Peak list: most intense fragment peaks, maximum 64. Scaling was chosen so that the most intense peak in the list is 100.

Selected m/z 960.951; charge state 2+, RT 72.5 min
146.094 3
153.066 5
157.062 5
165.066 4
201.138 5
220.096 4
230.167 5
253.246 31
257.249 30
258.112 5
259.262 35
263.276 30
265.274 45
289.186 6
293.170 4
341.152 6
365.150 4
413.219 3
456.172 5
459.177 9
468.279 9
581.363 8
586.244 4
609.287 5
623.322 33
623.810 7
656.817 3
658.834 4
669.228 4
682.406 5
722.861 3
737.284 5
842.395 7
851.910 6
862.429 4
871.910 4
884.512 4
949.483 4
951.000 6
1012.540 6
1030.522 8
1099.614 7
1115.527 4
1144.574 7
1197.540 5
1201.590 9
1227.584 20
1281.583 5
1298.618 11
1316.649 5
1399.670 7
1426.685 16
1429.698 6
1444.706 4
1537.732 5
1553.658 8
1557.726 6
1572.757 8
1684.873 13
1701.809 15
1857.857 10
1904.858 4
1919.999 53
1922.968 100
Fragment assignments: 1426.685 b10-18, 1701.809 b12, 468.279 b1, 1572.757 b11, 581.363 b2, 1030.522 b6, 1144.574 b7, 682.406 b3, 1316.649 b9, 220.096 y2, 1444.706 b10
Sequence: [TMTpro]-YITC[Carbamidomethyl]STNTAQQESN - very high
Mods: a TMTpro tag on the N-terminus and carbamidomethylation on C4
Monoisotopic mass: 1919.8856 Da
Matched intensity: 12%
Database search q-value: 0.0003
Residues whose order the peaks leave open: C4-T6, T8-A9, S13-N14

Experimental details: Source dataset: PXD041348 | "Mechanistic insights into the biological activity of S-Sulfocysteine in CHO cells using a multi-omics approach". The biological source of the sample is Cricetulus griseus. Cell pellets lysed in RIPA, reduced/alkylated, on-bead trypsin digestion (KingFisher), TMTpro 16plex labeling, mixed, high-pH reversed-phase fractionation; nanoLC on Aurora C18 column with timsTOF Pro in DDA-PASEF positive mode. Proteolytic enzyme: trypsin. Instrument = timsTOF Pro.